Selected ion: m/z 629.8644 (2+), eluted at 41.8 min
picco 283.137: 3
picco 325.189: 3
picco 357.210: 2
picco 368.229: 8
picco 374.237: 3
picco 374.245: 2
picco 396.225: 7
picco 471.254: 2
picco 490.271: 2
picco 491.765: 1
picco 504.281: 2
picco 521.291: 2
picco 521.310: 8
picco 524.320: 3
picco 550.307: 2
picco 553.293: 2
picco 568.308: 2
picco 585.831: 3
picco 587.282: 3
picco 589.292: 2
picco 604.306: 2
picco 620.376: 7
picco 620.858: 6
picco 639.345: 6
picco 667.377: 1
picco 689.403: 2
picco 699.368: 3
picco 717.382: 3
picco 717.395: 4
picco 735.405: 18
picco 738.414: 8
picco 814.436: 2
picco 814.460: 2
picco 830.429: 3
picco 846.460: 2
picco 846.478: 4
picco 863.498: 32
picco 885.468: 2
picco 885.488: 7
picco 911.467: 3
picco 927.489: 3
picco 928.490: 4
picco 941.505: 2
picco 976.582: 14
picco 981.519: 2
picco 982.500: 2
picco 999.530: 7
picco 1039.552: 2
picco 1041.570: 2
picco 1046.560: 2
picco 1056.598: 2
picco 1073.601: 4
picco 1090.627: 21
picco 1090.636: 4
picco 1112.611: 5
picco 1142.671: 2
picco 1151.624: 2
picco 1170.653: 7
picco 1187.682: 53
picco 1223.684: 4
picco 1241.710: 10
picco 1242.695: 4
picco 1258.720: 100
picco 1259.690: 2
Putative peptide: APNIKDVFNLK, 99%
Modified residues: none
Calculated monoisotopic mass: 1257.7081 Da
Source protein: Uncharacterized protein (D1632_13190, A0A3M7L745)
Species: Chryseobacterium nematophagum
Stretches of unproven order: none
Annotation: {"374.237": "y3", "521.310": "y4", "620.376": "y5", "735.405": "y6", "863.498": "y7", "976.582": "y8", "1090.627": "y9", "1187.682": "y10", "283.137": "b3", "396.225": "b4", "524.320": "b5", "639.345": "b6", "738.414": "b7", "885.488": "b8", "999.530": "b9", "1112.611": "b10", "357.210": "y3-NH3", "504.281": "y4-NH3", "717.395": "y6-H2O", "846.478": "y7-NH3", "1073.601": "y9-NH3", "1170.653": "y10-NH3", "585.831": "y10-NH3^2", "981.519": "b9-H2O", "982.500": "b9-NH3", "368.229": "a4", "620.858": "p-H2O^2", "1258.720": "p", "325.189": "internal PNI", "471.254": "internal NIKD", "568.308": "internal PNIKD", "667.377": "internal PNIKDV"}

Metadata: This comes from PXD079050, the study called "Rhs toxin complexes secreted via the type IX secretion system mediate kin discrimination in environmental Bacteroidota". Organism(s): Chryseobacterium nematophagum. The sample: material: culture supernatant (secreted proteins); genotype: wild type; time: overnight culture; extract: TCA precipitation. The protease here was trypsin. The mass spectrometer was timsTOF HT.